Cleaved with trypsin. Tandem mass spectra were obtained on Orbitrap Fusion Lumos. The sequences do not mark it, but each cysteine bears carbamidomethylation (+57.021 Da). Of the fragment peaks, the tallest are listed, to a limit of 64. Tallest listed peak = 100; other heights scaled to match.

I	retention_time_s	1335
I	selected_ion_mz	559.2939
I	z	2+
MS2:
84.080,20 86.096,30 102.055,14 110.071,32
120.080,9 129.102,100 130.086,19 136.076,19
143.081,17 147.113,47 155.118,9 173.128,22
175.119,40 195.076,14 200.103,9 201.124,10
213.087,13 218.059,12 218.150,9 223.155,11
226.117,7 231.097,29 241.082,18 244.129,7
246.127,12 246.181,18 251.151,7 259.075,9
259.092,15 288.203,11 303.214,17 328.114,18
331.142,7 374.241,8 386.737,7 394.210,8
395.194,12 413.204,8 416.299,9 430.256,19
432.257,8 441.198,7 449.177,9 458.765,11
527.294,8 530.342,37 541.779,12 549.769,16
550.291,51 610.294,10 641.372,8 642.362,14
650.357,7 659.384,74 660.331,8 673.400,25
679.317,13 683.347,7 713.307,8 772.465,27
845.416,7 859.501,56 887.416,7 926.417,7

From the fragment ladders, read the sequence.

The precursor is at m/z 559.2939, its charge is 2+, and its neutral mass is 1116.573 Da.

y series, reading in from the C-terminus, initial value water plus a proton (19.018):
y1 175.119: +156.101 = R
y2 303.214: +128.095 = K
y3 416.299: +113.085 = L/I
y4 530.342: +114.043 = N
y5 659.384: +129.042 = E
y6 772.465: +113.081 = L/I
y7 859.501: +87.036 = S
Spacing between the final y ion and MH+: 258.08 = possibly E + E

Sequence with mass gaps: <gap 258.08>SLENLKR. Mass does not tell L from I, so L stands for either.

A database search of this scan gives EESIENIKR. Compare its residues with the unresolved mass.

258.08: EE, 258.085 by calculation
The peptide's calculated mass is 1116.578 Da.

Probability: 0.99
Peak labels: {"imm K-NH3": 84.080, "imm L/I": 86.096, "a1": 102.055, "int(SI-CO)": 173.128, "y1": 175.119, "int(SI)": 201.124, "a2": 231.097, "b2-H2O": 241.082, "b2": 259.092, "y2": 303.214, "b3-H2O": 328.114, "y6^2": 386.737, "y3": 416.299, "y7^2": 430.256, "b4-H2O": 441.198, "y4": 530.342, "precursor-H2O^2": 550.291, "y5-H2O": 641.372, "y5-NH3": 642.362, "y5": 659.384, "y6": 772.465, "y7": 859.501}